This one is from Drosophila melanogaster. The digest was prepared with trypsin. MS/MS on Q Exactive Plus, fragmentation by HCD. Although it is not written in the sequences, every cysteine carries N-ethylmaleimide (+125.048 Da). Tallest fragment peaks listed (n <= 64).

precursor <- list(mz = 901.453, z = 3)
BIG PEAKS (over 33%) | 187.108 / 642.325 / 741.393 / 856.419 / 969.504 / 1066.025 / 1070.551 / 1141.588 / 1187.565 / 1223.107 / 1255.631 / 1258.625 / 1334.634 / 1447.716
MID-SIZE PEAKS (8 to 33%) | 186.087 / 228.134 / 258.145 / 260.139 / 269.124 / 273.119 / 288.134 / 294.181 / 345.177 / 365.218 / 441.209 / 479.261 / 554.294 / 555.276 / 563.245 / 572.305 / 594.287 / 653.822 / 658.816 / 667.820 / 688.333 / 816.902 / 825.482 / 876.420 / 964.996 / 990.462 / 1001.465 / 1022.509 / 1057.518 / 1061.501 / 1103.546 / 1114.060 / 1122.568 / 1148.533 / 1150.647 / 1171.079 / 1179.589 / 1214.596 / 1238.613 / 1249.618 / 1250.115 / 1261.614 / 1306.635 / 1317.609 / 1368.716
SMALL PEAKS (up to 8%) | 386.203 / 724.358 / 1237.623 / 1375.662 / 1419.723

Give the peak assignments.
294.181: y2+
365.218: y3+
479.261: y4+
642.325: y5+
741.393: y6+
856.419: y7+
969.504: y8+
1070.551: y9+
1141.588: y10+
1255.631: y11+
1368.716: y12+
964.996: y17++
1022.509: y18++
1066.025: y19++
1122.568: y20++
1179.589: y21++
1223.107: y22++
1258.625: y23++
187.108: b2+
258.145: b3+
345.177: b4+
572.305: b6+
1187.565: b12+
594.287: b12++
1334.634: b13+
667.820: b13++
1447.716: b14+
724.358: b14++
816.902: b16++
1237.623: y11-H2O+
1238.613: y11-NH3+
1057.518: y19-NH3++
1114.060: y20-NH3++
1171.079: y21-NH3++
1214.596: y22-NH3++
1249.618: y23-H2O++
1250.115: y23-NH3++
441.209: b5-H2O+
554.294: b6-H2O+
555.276: b6-NH3+
1317.609: b13-NH3+
658.816: b13-H2O++
1103.546: b21-H2O++
1306.635: a13+
1419.723: a14+
186.087: NA internal
228.134: NL internal
273.119: ASN internal
386.203: ASNL internal

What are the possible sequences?
  SVASNLSDARDAFINATIDVYNAFK | 0.99